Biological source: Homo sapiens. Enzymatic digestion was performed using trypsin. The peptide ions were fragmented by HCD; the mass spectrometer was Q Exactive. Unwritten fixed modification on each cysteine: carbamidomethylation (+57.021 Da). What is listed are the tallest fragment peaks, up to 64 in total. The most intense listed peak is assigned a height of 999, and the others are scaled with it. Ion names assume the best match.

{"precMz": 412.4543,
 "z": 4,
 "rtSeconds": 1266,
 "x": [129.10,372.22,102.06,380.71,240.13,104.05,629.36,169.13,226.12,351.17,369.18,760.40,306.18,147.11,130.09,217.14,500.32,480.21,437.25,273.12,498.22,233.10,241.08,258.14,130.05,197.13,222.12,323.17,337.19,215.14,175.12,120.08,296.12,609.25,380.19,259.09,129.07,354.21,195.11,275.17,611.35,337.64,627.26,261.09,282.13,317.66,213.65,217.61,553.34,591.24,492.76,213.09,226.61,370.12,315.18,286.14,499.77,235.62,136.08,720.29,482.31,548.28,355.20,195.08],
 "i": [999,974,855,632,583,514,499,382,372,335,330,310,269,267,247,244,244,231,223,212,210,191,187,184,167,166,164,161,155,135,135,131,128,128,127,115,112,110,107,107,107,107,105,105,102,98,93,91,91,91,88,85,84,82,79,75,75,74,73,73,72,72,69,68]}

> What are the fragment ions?
147.11 [y1 +K], 275.17 [y2 +Q], 372.22 [y3 +P], 500.32 [y4 +K], 629.36 [y5 +E], 315.18 [y5++], 760.40 [y6 +M], 380.71 [y6++], 437.25 [y7++ +L], 258.14 [b2 +EK], 129.10 [y1-H2O], 130.09 [y1-NH3], 354.21 [y3-H2O], 355.20 [y3-NH3], 482.31 [y4-H2O], 611.35 [y5-H2O], 306.18 [y5-H2O++], 492.76 [y8-H2O++], 240.13 [b2-H2O], 369.18 [b3-H2O], 498.22 [b4-H2O], 627.26 [b5-H2O], 102.06 [a1], 226.12 [internal PQ], 233.10 [internal ME-CO], 241.08 [internal EE-H2O], 259.09 [internal EE], 261.09 [internal ME], 104.05 [immonium M]

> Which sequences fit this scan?
EKEEEELMEKPQK
Estimated probability: 99%

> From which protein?
Protein Red (IK, Q13123), residues 182 to 194.

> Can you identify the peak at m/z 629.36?
Peak m/z 629.36 -> y5: the last 5 residues (EKPQK), charge 1+.